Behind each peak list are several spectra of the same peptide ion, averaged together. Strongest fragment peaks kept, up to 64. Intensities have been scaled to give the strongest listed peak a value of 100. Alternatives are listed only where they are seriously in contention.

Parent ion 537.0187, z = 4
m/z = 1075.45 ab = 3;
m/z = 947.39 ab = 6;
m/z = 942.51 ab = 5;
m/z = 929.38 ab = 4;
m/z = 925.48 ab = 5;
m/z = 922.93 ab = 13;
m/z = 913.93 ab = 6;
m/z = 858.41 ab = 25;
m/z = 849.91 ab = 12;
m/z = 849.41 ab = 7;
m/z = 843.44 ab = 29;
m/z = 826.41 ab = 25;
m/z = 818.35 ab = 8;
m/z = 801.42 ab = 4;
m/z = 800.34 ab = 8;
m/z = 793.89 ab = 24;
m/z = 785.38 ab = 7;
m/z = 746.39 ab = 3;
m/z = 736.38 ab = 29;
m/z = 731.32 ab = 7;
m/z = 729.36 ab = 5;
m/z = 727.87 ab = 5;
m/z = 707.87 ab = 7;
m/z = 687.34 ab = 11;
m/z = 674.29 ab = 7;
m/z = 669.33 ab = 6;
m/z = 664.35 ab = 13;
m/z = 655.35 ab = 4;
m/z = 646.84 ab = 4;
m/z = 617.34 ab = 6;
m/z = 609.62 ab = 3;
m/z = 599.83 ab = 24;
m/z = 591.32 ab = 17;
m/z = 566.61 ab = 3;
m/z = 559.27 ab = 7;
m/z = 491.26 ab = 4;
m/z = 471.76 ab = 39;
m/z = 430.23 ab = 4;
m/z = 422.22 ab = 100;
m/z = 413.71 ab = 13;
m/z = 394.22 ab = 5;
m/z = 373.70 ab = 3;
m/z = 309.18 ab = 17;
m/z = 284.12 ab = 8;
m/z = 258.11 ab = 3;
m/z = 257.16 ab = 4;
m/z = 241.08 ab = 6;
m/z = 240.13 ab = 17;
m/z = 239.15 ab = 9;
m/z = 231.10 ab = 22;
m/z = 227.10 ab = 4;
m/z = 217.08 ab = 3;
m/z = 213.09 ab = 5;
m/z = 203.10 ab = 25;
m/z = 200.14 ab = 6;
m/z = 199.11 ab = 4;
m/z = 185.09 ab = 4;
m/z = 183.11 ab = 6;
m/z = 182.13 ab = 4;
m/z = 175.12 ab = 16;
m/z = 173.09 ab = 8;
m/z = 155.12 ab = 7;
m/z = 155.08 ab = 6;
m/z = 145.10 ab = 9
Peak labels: 175.12 y1+, 617.34 y5+, 309.18 y5++, 746.39 y6+, 373.70 y6++, 843.44 y7+, 422.22 y7++, 942.51 y8+, 471.76 y8++, 599.83 y10++, 664.35 y11++, 707.87 y12++, 736.38 y13++, 491.26 y13+++, 793.89 y14++, 858.41 y15++, 922.93 y16++, 200.14 b2+, 430.23 b4+, 559.27 b5+, 674.29 b6+, 731.32 b7+, 818.35 b8+, 947.39 b9+, 1075.45 b10+, 729.36 y6-NH3+, 826.41 y7-NH3+, 413.71 y7-NH3++, 925.48 y8-NH3+, 591.32 y10-NH3++, 655.35 y11-H2O++, 727.87 y13-NH3++, 785.38 y14-NH3++, 849.41 y15-H2O++, 849.91 y15-NH3++, 913.93 y16-H2O++, 182.13 b2-H2O+, 183.11 b2-NH3+, 800.34 b8-H2O+, 929.38 b9-H2O+, 145.10 AT-CO internal, 155.08 AT-H2O internal, 173.09 AT internal, 199.11 PE-CO internal, 203.10 TE-CO internal, 213.09 TE-H2O internal, 217.08 SE internal, 227.10 PE internal, 231.10 TE internal, 257.16 QK internal, 258.11 EQ internal, 669.33 PEATNR internal
ID: KATEEDGSEQKVPEATNRR
Match confidence: 0.99
Mods: none | Molecular formula: C86H145N29O35 | Share of listed intensity explained: 89% | Backbone bonds with an ion: 14 of 18 | Protein's organism: Mus musculus | Order not shown by the fragments: K1-A2, A15-R18

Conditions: Sample: Mus musculus. Fragmentation mode: HCD.